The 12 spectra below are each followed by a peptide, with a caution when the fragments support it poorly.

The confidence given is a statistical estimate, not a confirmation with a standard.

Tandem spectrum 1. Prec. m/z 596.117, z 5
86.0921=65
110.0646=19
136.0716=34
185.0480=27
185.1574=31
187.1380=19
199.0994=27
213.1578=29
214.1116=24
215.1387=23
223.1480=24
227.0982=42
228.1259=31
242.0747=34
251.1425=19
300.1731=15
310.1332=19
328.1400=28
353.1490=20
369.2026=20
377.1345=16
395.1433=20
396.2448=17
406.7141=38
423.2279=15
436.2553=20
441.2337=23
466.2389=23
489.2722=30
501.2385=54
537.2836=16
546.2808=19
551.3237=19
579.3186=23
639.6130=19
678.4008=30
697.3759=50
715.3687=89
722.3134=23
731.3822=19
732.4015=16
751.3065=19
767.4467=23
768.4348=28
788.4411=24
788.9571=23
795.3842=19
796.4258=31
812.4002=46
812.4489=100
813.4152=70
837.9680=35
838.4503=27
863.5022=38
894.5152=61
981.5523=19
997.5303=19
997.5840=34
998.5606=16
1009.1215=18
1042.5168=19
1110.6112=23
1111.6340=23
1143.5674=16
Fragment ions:
ion	m/z
y4	489.2722
y6	715.3687
y7++	406.7141
y9	997.5303
y10	1110.6112
y14++	788.4411
y15++	837.9680
y16++	894.5152
y6-H2O	697.3759
y7-NH3	795.3842
b3-H2O	242.0747
int. PETL	441.2337
int. LSQH	466.2389
Leading candidate: DSGYPETLVNLIVLSQHLGKPPEVTNR
Conf.: fairly high
Other candidates: none found
Modified residues: none; Explained intensity: 25%

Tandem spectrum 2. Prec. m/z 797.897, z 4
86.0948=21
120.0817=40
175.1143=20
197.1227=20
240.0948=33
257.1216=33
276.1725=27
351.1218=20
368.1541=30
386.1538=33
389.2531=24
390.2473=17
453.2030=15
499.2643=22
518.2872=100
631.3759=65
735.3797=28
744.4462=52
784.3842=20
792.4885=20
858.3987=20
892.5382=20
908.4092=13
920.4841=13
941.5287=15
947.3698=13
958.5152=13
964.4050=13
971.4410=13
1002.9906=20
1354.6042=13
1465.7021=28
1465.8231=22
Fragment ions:
ion	m/z
y3	389.2531
y4	518.2872
y5	631.3759
y17++	1002.9906
b2-H2O	240.0948
b3-H2O	368.1541
L/I immonium	86.0948
F immonium	120.0817
Leading candidate: EQQLQSTLQQAQGFHSEIEDFLLELTR
Conf.: low
Other candidates: none found

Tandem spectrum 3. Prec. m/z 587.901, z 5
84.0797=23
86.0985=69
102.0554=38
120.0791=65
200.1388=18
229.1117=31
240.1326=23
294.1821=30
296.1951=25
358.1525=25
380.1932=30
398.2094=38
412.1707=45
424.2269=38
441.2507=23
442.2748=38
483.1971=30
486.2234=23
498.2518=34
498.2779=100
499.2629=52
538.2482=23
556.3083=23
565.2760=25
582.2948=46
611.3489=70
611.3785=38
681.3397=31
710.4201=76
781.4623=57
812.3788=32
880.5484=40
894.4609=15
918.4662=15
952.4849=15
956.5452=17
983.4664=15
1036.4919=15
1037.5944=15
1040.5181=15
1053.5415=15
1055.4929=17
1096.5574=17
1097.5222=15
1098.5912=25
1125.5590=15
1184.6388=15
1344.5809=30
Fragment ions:
ion	m/z
y2	294.1821
y3	441.2507
y4	498.2779
y5	611.3489
y6	710.4201
y7	781.4623
b5	398.2094
b12	1053.5415
y3-NH3	424.2269
b5-H2O	380.1932
b7-H2O	582.2948
int. PAA	240.1326
K-NH3 immonium	84.0797
L/I immonium	86.0985
E immonium	102.0554
F immonium	120.0791
Leading candidate: TGPAATTLPDGAAAESLVESSEVAVIGFFK
Conf.: fairly high
Other candidates: none found
Modified residues: none; Explained intensity: 48%

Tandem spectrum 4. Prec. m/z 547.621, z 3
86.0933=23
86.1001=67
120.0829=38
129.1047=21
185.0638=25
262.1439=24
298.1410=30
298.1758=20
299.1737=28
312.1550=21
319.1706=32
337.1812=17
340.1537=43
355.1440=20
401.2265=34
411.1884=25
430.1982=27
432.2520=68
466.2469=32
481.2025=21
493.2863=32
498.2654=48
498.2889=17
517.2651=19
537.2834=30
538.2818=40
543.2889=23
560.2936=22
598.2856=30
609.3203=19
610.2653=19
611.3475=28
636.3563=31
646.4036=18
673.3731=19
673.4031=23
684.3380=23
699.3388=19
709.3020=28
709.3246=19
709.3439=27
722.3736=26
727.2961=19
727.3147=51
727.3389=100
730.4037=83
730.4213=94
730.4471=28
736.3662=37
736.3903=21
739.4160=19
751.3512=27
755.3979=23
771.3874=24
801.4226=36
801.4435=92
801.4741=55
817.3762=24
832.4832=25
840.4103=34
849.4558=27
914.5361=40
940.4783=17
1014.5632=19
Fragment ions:
ion	m/z
y2	262.1439
y4	432.2520
y5	560.2936
y7	730.4037
y8	801.4435
y8++	401.2265
y9	914.5361
y16++	771.3874
b5	430.1982
b7	598.2856
b8	727.3147
b9	840.4103
b3-H2O	298.1410
b8-H2O	709.3246
int. GLQ	299.1737
Leading candidate: VSEGGPAEIAGLQIGDK
Conf.: high
Other candidates: none found
Modified residues: none; Explained intensity: 29%

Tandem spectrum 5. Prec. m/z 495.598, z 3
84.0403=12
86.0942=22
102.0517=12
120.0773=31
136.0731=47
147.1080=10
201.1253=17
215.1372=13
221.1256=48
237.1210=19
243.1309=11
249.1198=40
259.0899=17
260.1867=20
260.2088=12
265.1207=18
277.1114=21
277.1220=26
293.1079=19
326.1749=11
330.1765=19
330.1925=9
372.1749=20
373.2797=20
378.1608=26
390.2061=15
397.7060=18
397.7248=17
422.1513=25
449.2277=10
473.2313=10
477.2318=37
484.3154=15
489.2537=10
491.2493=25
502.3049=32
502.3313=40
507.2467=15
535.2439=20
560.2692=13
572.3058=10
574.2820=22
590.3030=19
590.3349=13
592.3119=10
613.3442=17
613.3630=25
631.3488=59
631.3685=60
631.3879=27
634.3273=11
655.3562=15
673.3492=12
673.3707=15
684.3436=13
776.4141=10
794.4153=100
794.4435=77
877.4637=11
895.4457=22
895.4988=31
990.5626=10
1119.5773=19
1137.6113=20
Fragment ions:
ion	m/z
y3	373.2797
y4	502.3313
y5	631.3685
y6	794.4435
y6++	397.7248
y7	895.4988
y9	1137.6113
b2	201.1253
b4	477.2318
b5	590.3349
y4-H2O	484.3154
y5-H2O	613.3630
y6-H2O	776.4141
y7-H2O	877.4637
y8-H2O	990.5626
y9-H2O	1119.5773
y10-NH3++	634.3273
b3-H2O	330.1765
b5-H2O	572.3058
b6-H2O	673.3492
int. FEL	390.2061
int. ELTY	507.2467
int. YEEL	535.2439
L/I immonium	86.0942
Y immonium	136.0731
Leading candidate: VTFELTYEELLK
Conf.: high
Other candidates: none found
Modified residues: none; Explained intensity: 41%

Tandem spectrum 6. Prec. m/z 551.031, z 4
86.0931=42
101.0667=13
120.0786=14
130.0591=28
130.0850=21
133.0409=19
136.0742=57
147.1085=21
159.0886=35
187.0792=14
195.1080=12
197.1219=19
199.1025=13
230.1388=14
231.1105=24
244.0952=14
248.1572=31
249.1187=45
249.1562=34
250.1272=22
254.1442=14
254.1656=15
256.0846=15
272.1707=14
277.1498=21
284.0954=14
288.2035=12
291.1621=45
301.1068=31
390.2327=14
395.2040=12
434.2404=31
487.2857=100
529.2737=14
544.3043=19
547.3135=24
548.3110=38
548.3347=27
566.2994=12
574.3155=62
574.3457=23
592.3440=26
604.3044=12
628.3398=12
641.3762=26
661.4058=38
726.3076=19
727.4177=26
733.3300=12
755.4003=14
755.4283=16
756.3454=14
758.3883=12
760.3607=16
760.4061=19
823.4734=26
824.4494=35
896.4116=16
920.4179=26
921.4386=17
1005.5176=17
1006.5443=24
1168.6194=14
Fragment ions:
ion	m/z
y3	291.1621
y4	390.2327
y5	487.2857
y6	574.3155
y7	760.4061
y8	920.4179
b3	301.1068
b10	1168.6194
y1-NH3	130.0850
y17-H2O++	1006.5443
L/I immonium	86.0931
C(cam) immonium	133.0409
Y immonium	136.0742
W immonium	159.0886
Leading candidate: GNELPRPIQYLC[Carbamidomethyl]WSPVGSK
Conf.: fairly high
Other candidates: none found
Modified residues: carbamidomethylation on C12; Explained intensity: 34%

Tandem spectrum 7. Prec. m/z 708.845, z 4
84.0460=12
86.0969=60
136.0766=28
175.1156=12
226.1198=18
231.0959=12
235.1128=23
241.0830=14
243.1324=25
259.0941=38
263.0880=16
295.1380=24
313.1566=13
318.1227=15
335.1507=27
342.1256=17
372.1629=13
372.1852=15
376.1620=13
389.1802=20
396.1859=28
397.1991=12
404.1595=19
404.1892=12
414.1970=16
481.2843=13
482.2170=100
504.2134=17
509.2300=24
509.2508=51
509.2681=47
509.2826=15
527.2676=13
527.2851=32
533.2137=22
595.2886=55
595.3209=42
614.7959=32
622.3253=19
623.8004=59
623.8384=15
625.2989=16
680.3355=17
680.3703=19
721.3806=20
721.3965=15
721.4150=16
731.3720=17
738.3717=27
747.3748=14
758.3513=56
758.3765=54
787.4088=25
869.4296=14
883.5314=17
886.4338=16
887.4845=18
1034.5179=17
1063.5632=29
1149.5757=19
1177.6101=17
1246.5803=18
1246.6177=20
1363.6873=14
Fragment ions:
ion	m/z
y1	175.1156
y2	335.1507
y3	482.2170
y5	758.3765
y6	886.4338
b4	414.1970
b5	527.2851
b7	787.4088
y2-NH3	318.1227
b4-H2O	396.1859
b5-H2O	509.2681
b12-H2O++	680.3355
int. PYQD	504.2134
Q-NH3 immonium	84.0460
L/I immonium	86.0969
Y immonium	136.0766
Leading candidate: TPQSIPYQDLPHLVNADGQYLFC[Carbamidomethyl]R
Conf.: fairly high
Other candidates: none found
Modified residues: carbamidomethylation on C23; Explained intensity: 32%

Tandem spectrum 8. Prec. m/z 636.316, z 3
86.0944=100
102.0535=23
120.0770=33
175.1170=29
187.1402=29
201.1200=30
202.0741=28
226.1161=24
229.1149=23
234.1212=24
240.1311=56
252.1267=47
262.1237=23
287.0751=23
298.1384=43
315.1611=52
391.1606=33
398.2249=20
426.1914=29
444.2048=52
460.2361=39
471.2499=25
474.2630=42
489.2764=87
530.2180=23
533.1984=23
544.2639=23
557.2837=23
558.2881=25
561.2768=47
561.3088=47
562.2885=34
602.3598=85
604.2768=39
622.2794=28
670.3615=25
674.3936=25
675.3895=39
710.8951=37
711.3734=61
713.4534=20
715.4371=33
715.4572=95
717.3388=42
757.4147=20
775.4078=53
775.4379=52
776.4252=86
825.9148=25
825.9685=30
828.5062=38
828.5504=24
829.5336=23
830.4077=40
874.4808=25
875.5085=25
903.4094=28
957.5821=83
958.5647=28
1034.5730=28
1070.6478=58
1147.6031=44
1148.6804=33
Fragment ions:
ion	m/z
y1	175.1170
y4	474.2630
y5	561.3088
y6	674.3936
y7	775.4379
b2	262.1237
b3	391.1606
y5-NH3	544.2639
y7-H2O	757.4147
a2	234.1212
L/I immonium	86.0944
Leading candidate: NFEVEADDLVTISELGR
Conf.: fairly high
Other candidates: none found
Modified residues: none; Explained intensity: 17%

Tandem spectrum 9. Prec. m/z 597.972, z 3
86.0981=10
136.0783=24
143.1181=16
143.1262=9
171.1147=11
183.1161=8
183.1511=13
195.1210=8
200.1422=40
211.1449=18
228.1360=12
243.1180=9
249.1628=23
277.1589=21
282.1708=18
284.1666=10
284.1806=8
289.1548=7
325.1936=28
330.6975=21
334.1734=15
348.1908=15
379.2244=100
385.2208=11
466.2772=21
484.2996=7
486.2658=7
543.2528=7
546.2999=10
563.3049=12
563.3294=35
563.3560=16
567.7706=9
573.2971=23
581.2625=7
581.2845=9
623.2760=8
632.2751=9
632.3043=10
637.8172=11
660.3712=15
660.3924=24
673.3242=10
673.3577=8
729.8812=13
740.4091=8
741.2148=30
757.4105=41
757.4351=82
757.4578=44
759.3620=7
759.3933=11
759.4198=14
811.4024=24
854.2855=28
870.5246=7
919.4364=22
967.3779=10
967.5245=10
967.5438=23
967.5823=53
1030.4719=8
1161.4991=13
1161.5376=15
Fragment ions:
ion	m/z
y2	284.1666
y3	385.2208
y4	486.2658
y5	573.2971
y7	759.3933
y8	919.4364
y10	1161.5376
y10++	581.2625
y11++	637.8172
y12++	673.3242
y13++	729.8812
y14++	811.4024
b2	171.1147
b3	334.1734
y9-NH3	1030.4719
a2	143.1181
int. YLA	348.1908
L/I immonium	86.0981
Y immonium	136.0783
Leading candidate: AVYLALNQC[Carbamidomethyl]SVSTTHK
Conf.: high
Other candidates: none found
Modified residues: carbamidomethylation on C9; Explained intensity: 22%

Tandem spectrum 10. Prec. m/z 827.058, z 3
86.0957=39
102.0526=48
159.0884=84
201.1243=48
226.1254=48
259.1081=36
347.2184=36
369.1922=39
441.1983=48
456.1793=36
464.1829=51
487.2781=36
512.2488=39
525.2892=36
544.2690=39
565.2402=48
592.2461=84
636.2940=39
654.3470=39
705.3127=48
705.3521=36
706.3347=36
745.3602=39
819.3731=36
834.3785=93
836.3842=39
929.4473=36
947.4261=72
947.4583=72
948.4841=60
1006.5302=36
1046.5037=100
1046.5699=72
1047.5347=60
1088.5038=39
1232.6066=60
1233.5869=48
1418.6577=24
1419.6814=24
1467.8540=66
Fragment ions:
ion	m/z
y4	592.2461
y6	834.3785
y7	947.4583
y9	1232.6066
b9	819.3731
y7-H2O	929.4473
L/I immonium	86.0957
Leading candidate: EQGAGATGFLEWWVIELQEC[Carbamidomethyl]R
Conf.: fairly high
Other candidates: none found
Modified residues: carbamidomethylation on C20; Explained intensity: 21%

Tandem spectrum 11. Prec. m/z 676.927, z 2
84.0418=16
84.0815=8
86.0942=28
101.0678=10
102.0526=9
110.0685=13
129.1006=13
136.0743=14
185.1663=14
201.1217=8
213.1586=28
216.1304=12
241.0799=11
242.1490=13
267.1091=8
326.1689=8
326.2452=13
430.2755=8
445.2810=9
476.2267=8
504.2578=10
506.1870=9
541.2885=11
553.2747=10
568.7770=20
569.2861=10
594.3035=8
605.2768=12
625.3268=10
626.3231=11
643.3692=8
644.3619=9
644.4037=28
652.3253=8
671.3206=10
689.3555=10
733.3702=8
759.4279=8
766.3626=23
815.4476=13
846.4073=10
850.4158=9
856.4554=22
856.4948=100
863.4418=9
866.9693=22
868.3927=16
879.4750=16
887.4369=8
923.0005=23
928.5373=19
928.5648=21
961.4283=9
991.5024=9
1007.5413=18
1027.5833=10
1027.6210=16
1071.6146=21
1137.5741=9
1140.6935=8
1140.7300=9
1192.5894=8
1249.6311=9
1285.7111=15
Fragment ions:
ion	m/z
y4	445.2810
y7	815.4476
y8	928.5373
y9	1027.6210
y10	1140.6935
b2	213.1586
b3	326.2452
y1-H2O	129.1006
a2	185.1663
K-NH3 immonium	84.0815
L/I immonium	86.0942
Leading candidate: VLLVLELQGLQK
Conf.: fairly high
Other candidates: none found
Modified residues: none; Explained intensity: 19%

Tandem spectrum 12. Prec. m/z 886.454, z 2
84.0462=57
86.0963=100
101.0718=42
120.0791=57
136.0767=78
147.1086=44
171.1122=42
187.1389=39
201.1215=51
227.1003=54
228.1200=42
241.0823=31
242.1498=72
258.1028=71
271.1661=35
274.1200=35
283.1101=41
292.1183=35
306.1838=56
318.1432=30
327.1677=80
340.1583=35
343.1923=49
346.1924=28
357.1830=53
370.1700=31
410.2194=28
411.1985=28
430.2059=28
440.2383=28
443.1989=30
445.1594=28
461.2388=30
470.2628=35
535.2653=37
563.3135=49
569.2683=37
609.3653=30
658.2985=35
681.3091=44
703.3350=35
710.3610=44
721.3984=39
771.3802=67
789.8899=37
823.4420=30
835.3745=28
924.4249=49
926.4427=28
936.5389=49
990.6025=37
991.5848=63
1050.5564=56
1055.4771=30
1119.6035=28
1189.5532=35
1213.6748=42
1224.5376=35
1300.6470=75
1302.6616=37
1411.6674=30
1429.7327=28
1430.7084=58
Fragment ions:
ion	m/z
y5	563.3135
y6	710.3610
y7	823.4420
y8	936.5389
y9	1050.5564
y11	1300.6470
y12	1429.7327
b3	343.1923
a2	187.1389
L/I immonium	86.0963
F immonium	120.0791
Y immonium	136.0767
Leading candidate: TLQESYNLLFSESLK
Conf.: fairly high
Other candidates: none found
Modified residues: none; Explained intensity: 24%

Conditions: The sample originates from Homo sapiens. Enzyme: trypsin. The measurements were made on TripleTOF 5600.